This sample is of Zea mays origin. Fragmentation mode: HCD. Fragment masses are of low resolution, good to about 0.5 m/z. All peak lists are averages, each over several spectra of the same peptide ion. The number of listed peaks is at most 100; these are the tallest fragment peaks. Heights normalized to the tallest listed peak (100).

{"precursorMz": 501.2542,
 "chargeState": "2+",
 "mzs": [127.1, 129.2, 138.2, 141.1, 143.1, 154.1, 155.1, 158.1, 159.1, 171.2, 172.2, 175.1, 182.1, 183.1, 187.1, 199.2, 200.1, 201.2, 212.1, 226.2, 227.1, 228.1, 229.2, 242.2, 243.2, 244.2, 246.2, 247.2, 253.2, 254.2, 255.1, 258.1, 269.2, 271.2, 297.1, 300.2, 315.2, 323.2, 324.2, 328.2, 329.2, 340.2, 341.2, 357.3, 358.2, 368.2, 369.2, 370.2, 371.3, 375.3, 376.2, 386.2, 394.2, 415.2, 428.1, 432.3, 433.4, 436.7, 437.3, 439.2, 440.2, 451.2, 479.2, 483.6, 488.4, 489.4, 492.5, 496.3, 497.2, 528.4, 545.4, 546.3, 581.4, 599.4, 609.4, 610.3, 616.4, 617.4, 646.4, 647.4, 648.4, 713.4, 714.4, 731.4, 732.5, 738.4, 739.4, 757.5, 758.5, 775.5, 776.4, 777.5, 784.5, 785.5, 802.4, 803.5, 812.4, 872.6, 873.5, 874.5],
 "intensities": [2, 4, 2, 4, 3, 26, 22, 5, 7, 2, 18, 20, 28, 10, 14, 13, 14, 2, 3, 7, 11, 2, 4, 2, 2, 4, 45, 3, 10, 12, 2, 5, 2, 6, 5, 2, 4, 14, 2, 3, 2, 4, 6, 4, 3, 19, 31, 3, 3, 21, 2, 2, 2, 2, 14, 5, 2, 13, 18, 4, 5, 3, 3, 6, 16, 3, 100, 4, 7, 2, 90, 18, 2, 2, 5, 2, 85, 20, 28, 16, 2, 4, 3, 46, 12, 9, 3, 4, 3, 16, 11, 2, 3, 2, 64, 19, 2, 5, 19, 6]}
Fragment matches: 175.1 (y1+ +R) | 246.2 (y2+ +A) | 375.3 (y3+ +E) | 488.4 (y4+ +L) | 545.4 (y5+ +G) | 616.4 (y6+ +A) | 731.4 (y7+ +D) | 802.4 (y8+ +A) | 873.5 (y9+ +A) | 437.3 (y9++) | 200.1 (b2+ +QA) | 271.2 (b3+ +A) | 386.2 (b4+ +D) | 158.1 (y1-NH3+) | 229.2 (y2-NH3+) | 528.4 (y5-NH3+) | 713.4 (y7-H2O+) | 784.5 (y8-H2O+) | 182.1 (b2-H2O+) | 253.2 (b3-H2O+) | 254.2 (b3-NH3+) | 368.2 (b4-H2O+) | 369.2 (b4-NH3+) | 439.2 (b5-H2O+) | 440.2 (b5-NH3+) | 496.3 (b6-H2O+) | 497.2 (b6-NH3+) | 609.4 (b7-H2O+) | 738.4 (b8-H2O+) | 172.2 (a2+) | 492.5 (p-H2O++) | 370.2 (b4-NH3+ M+1) | 376.2 (y3+ M+1) | 489.4 (y4+ M+1) | 546.3 (y5+ M+1) | 617.4 (y6+ M+1) | 732.5 (y7+ M+1) | 803.5 (y8+ M+1) | 874.5 (y9+ M+1)
Putative IDs:
- QAADAGLEAR 99%
Modified residues: none
Theoretical neutral mass: 1000.4938 Da
Bond coverage: 9 of 9
Order taken from the database: none